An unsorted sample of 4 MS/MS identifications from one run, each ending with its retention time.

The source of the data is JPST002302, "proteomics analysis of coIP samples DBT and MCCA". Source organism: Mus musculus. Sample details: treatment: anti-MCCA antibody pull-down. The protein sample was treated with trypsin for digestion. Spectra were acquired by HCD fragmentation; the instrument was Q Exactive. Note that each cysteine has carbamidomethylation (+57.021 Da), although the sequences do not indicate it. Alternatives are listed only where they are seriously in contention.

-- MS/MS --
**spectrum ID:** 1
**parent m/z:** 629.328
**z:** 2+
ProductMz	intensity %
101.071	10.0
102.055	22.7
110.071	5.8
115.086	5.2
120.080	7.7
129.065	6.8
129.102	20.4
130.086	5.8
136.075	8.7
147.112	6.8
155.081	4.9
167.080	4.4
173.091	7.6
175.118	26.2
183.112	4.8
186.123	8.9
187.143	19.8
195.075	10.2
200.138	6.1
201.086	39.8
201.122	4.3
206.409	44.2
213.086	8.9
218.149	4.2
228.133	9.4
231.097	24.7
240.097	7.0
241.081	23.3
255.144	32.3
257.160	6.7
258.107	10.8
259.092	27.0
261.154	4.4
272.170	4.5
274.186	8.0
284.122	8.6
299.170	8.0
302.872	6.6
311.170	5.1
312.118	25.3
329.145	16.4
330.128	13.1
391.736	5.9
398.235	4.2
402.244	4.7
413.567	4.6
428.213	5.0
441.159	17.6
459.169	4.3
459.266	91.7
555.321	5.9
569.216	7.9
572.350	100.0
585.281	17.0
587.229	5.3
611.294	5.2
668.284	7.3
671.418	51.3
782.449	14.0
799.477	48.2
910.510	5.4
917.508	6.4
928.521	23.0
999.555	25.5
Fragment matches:
175.118: y1+ +R
274.186: y2+ +V
402.244: y3+ +Q
459.266: y4+ +G
572.350: y5+ +I
671.418: y6+ +V
799.477: y7+ +Q
928.521: y8+ +E
999.555: y9+ +A
259.092: b2+ +EE
330.128: b3+ +A
459.169: b4+ +E
587.229: b5+ +Q
257.160: y2-NH3+
555.321: y5-NH3+
782.449: y7-NH3+
910.510: y8-H2O+
241.081: b2-H2O+
312.118: b3-H2O+
441.159: b4-H2O+
569.216: b5-H2O+
668.284: b6-H2O+
102.055: a1+
231.097: a2+
173.091: int EA-CO
200.138: int QV-CO
201.086: int EA
228.133: int QV
240.097: int EQ-H2O
258.107: int EQ
299.170: int IGQ
329.145: int AEQ
428.213: int AEQV
101.071: imm. Q
Proposed peptide: EEAEQVIGQVR (confidence 99%)
Recorded at 16.1 min

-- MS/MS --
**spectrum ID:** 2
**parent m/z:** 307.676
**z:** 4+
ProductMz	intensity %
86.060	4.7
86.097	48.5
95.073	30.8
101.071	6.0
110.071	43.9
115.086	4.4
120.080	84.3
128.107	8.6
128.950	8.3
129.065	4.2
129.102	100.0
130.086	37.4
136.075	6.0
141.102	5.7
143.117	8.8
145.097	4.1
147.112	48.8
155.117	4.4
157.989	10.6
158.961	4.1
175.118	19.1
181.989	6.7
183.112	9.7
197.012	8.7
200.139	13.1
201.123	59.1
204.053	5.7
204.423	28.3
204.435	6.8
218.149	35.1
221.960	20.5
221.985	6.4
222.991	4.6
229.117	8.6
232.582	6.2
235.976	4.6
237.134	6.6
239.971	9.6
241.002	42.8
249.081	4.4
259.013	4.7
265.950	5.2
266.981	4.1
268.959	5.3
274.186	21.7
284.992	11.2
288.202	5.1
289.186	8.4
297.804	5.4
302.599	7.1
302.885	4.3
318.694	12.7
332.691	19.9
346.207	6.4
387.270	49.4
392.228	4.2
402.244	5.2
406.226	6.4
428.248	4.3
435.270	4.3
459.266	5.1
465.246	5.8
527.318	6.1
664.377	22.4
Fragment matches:
147.112: y1+ +K
218.149: y2+ +A
289.186: y3+ +A
145.097: y3++
346.207: y4+ +G
200.139: b2+ +AK
428.248: b4+ +LD
527.318: b5+ +V
664.377: b6+ +H
332.691: b6++
406.226: b7++ +F
129.102: y1-H2O+
130.086: y1-NH3+
201.123: y2-NH3+
183.112: b2-NH3+
101.071: int AG-CO
129.065: int AG
229.117: int LD
237.134: int VH
465.246: int LDVH
86.097: imm. L/I
110.071: imm. H
120.080: imm. F
Proposed peptide: AKLDVHFAGAAK (confidence 99%)
Recorded at 12.3 min

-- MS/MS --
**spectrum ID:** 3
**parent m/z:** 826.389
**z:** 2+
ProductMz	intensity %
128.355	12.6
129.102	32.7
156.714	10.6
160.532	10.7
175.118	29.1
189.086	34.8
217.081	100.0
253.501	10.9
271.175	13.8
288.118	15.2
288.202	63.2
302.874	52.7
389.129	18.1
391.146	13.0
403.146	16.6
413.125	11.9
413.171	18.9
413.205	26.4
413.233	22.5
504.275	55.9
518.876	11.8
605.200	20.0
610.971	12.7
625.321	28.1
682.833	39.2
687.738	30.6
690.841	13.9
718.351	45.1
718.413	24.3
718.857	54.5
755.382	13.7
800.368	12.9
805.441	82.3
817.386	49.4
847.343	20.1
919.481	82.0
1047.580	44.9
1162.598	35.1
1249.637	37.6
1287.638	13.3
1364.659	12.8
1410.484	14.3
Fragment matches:
175.118: y1+ +R
288.202: y2+ +L
504.275: y4+ +SE
718.413: y6+ +TI
805.441: y7+ +S
919.481: y8+ +N
1047.580: y9+ +K
1162.598: y10+ +D
1249.637: y11+ +S
625.321: y11++
1364.659: y12+ +D
682.833: y12++
718.351: y13++ +A
217.081: b2+ +SE
288.118: b3+ +A
403.146: b4+ +D
605.200: b6+ +SD
847.343: b8+ +KN
271.175: y2-NH3+
189.086: a2+
817.386: parent-H2O++
389.129: int ADSD
718.857: y13++ isotope
Proposed peptide: SEADSDKNSTISELR (confidence 99%)
Recorded at 11.6 min

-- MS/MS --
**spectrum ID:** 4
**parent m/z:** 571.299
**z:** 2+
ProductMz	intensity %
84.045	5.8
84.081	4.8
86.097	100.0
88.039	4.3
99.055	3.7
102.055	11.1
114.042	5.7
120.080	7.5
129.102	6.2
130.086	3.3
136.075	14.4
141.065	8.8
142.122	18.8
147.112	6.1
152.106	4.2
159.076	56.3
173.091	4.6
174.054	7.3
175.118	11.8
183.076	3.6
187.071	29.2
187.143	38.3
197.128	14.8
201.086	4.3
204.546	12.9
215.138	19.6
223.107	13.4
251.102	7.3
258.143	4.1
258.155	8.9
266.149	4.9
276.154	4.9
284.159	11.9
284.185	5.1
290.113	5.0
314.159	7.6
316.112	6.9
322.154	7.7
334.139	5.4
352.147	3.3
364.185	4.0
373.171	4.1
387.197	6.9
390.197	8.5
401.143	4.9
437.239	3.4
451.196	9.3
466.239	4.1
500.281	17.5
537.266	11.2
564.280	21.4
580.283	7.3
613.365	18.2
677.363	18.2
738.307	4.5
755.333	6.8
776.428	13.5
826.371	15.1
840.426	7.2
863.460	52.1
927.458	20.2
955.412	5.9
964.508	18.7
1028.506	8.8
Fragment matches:
175.118: y1+ +R
322.154: y2+ +M(+15.99)
451.196: y3+ +E
564.280: y4+ +L
677.363: y5+ +L
840.426: y6+ +Y
927.458: y7+ +S
1028.506: y8+ +T
215.138: b2+ +IT
258.155: y2-CH4SO+
387.197: y3-CH4SO+
500.281: y4-CH4SO+
613.365: y5-CH4SO+
776.428: y6-CH4SO+
863.460: y7-CH4SO+
964.508: y8-CH4SO+
197.128: b2-H2O+
284.159: b3-H2O+
187.143: a2+
334.139: int TSY-H2O
352.147: int TSY
364.185: int SYL
84.045: imm. E-H2O
86.097: imm. L/I
102.055: imm. E
136.075: imm. Y
Proposed peptide: ITSYLLEM(+15.99)R (confidence 99%)
Recorded at 19.8 min